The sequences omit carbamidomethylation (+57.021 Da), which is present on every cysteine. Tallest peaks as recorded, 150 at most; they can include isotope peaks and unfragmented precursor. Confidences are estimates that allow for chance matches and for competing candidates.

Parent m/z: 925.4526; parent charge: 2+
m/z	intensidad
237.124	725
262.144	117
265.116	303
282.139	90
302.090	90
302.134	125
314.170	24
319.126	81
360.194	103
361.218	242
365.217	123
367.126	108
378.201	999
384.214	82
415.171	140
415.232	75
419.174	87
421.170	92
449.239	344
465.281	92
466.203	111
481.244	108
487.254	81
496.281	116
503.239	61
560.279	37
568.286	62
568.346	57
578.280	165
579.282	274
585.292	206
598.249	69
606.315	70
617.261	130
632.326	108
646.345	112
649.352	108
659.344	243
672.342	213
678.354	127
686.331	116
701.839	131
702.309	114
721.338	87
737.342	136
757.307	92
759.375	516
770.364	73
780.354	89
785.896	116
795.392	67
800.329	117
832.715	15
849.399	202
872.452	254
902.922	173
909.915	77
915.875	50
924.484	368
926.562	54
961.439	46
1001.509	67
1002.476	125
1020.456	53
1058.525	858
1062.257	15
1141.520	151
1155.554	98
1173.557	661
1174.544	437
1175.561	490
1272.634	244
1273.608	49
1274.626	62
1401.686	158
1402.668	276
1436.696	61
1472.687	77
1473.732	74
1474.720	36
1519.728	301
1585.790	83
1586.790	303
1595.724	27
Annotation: 361.218 y3, 672.342 y6, 759.375 y7, 872.452 y8, 1001.509 y9, 1058.525 y10, 1173.557 y11, 1272.634 y12, 1401.686 y13, 1472.687 y14, 1585.790 y15, 265.116 b2, 378.201 b3, 449.239 b4, 578.280 b5, 849.399 b8, 481.244 y4-17, 568.286 y5-17, 1155.554 y11-18, 360.194 b3-18, 560.279 b5-18, 659.344 b6-18, 237.124 a2, 314.170 IAE internal
Peptide candidates:
  TYIAEVDGEISSSHVSR | 99%
Formula: C78H124N22O30
Calculated monoisotopic mass: 1848.8854 Da
Mass error: +2.9 ppm
Source protein: Ropporin-1 (Ropn1, Q9ESG2)
Residues: 166-182
Precursor neutral mass: 1848.891 Da

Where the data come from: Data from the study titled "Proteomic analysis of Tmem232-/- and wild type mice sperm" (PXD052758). Source species: Mus musculus. Recorded for this sample: material: sperm from caudal epididymis; time: 8 weeks old; multiplexed genotypes: Tmem232 knockout and wild type. Proteolysis: trypsin. The instrument used was timsTOF Pro. Peaks come from MaxQuant's processed lists, in which most multiply charged fragments are given as 1+.